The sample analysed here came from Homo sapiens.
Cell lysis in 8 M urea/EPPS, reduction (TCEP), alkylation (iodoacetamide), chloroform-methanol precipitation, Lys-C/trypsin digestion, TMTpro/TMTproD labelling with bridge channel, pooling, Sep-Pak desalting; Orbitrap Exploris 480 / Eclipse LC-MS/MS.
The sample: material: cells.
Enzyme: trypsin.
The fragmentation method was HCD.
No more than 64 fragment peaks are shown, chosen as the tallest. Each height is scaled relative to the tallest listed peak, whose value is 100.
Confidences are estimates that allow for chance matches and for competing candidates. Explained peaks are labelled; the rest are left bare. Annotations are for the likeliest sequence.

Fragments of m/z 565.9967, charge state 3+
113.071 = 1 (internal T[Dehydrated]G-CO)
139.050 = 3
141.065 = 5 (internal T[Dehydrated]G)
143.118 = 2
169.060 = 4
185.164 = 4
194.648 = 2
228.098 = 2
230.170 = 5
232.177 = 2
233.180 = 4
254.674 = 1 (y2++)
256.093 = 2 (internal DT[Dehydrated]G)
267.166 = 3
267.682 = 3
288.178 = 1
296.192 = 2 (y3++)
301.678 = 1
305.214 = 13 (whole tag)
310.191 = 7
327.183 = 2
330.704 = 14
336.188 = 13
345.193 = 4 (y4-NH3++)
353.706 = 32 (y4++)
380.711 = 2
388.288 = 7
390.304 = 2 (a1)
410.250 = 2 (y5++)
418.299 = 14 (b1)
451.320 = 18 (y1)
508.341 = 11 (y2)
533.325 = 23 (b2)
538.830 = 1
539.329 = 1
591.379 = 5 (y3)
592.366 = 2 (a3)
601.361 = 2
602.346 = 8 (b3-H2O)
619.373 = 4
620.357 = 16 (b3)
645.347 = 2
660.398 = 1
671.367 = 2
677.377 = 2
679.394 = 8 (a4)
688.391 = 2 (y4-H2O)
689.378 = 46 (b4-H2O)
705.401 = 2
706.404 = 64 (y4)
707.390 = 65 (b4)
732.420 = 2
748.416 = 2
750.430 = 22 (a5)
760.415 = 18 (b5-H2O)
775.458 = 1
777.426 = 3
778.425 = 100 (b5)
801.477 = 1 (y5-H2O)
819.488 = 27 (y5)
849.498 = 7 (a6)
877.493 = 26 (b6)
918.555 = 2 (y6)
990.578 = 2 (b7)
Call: [TMTpro]-LDSSAVLDT[Dehydrated]GK[TMTpro]
Probability correct: 85%
Alternative assignments: [TMTpro]-LDSSAVLD[Dehydrated]TGK[TMTpro] [5%]
Localization is not certain.
Modified residues: a TMTpro tag on the N-terminus, dehydration on T9 and a TMTpro tag on K11 | Chemical formula: C62[13C]14H128N14[15N]4O24 | Calculated monoisotopic mass: 1694.9700 Da | Precursor error: -1.0 ppm | Share of listed intensity explained: 84% | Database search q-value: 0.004 | Protein's organism: Homo sapiens | Precursor neutral mass: 1694.968 Da | Order not shown by the fragments: none